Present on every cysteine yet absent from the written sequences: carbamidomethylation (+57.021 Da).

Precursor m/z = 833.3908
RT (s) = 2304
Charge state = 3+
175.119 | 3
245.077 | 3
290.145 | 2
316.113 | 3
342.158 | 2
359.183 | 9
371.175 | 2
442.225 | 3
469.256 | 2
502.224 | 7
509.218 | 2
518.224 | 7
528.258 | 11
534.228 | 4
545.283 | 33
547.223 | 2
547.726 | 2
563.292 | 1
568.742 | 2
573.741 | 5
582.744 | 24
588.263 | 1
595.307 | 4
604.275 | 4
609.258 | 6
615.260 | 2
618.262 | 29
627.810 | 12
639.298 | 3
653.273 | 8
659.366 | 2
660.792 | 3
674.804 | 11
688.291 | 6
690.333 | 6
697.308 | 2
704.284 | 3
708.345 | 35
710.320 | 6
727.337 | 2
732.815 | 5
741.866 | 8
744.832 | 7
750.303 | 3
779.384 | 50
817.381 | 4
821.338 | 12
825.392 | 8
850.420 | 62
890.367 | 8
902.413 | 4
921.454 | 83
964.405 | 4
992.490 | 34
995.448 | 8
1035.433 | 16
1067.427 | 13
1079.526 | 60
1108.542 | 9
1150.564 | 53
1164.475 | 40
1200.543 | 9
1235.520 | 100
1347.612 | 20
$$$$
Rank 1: APHSPDSEVDEAIASAAAAYPAW(+15.99)R
Conf.: favoured, 70%
Alternative assignments: another sequence or form (outside chance, 30%)
Observed mass: 2497.151 Da
Fragment matches:
175.119 y1
245.077 internal DE
316.113 internal DEA
359.183 y2-H2O
509.218 b10-H2O++
518.224 b10++
528.258 y4-NH3
534.228 internal PHSPD
545.283 y4
573.741 b11-H2O++
582.744 b11++
609.258 b12-H2O++
618.262 b12++
674.804 b13++
708.345 y5
710.320 b14++
744.832 b15-H2O++
779.384 y6
821.338 b8
850.420 y7
921.454 y8
992.490 y9
1035.433 b10
1079.526 y10
1150.564 y11
1164.475 b11
1235.520 b12

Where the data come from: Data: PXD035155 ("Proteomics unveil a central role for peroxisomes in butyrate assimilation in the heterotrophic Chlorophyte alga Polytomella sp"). The sample under study is from Polytomella sp. SAG 198.80. The sample: strain: SAG 198.80; material: cells; medium: HBP medium with butyrate (1 gC/L); time: exponential growth phase. Proteolysis was carried out with trypsin. Note that the instrument was Q Exactive HF.